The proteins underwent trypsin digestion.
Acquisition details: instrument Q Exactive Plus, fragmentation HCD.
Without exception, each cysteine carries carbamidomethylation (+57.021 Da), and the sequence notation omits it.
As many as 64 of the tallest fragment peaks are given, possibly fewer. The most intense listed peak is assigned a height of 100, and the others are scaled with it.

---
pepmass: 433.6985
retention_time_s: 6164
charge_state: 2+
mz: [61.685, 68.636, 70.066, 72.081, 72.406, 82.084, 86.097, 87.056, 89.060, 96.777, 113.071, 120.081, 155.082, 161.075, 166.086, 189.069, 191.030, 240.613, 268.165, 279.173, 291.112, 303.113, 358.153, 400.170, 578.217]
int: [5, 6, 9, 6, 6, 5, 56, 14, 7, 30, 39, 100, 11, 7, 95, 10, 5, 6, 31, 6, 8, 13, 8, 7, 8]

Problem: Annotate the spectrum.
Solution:
  70.066 imm. P
  86.097 imm. L/I
  87.056 imm. N
  120.081 imm. F
  155.082 int(PG)
  161.075 a2
  166.086 y1
  189.069 b2
  268.165 int(PGL)
  279.173 y2
  303.113 b3

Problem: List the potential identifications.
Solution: {"GMNMPGLF": "fairly high"}

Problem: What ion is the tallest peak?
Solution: The annotation at m/z 120.081 is imm. F, which stands for the immonium ion of phenylalanine.